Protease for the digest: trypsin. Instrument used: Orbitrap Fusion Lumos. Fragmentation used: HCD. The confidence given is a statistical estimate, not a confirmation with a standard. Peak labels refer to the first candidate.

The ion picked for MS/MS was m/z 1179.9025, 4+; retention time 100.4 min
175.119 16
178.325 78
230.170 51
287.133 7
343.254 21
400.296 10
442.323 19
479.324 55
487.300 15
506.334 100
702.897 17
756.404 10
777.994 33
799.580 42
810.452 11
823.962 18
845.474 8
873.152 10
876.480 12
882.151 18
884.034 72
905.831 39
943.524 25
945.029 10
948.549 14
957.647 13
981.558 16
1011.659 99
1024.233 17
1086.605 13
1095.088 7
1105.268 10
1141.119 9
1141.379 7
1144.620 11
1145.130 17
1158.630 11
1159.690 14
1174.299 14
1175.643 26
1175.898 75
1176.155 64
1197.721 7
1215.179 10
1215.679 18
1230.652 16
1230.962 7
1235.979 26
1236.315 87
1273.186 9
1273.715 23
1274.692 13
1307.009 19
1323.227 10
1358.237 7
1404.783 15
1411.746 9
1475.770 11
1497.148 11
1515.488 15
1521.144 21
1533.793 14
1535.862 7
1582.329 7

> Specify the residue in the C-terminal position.
R = arginine.

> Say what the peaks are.
y1 = 175.119, whole tag = 230.170, internal SQA = 287.133, b1 = 343.254, b3^2 = 400.296, b2 = 442.323, y6^2 = 479.324, y4 = 487.300, b5^2 = 506.334, y10^2 = 702.897, internal PN[Deamidated]GEK[TMT6plex] = 756.404, b8^2 = 777.994, b3 = 799.580, b16^3 = 810.452, y12^2 = 823.962, b18^3 = 882.151, b10^2 = 884.034, b19^3 = 905.831, b20^3 = 943.524, y14^2 = 945.029, b11^2 = 948.549, y6 = 957.647, b5 = 1011.659, b22^3 = 1024.233, b13^2 = 1086.605, y18^2 = 1144.620, y18^2 isotope = 1145.130, b15^2 = 1158.630, y8 = 1159.690, prec-NH3^4 = 1175.643, prec-NH3^4 isotope = 1175.898, prec-NH3^4 2nd isotope = 1176.155, b7 = 1197.721, b16^2 = 1215.179, b16^2 isotope = 1215.679, y29^3 = 1235.979, y29^3 isotope = 1236.315, y21^2 = 1273.186, b19^2 = 1358.237, y10 = 1404.783, y24^2 = 1475.770, b22^2 = 1535.862

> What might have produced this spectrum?
[TMT6plex]-IVK[TMT6plex]PN[Deamidated]GEK[TMT6plex]PDEFESGISQALLELEMNSDLK[TMT6plex]AQLR (confidence 0.98)

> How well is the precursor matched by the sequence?
Compared with the calculated m/z (1179.9040), the error amounts to -1.2 ppm.

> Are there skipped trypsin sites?
Missed after K30; count 1.

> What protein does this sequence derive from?
Small ribosomal subunit protein eS7 (RPS7, P62081), residues 8 to 41.

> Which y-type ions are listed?
y1, y4, y6, y8, y10, y12, y14, y18, y21, y24 and y29.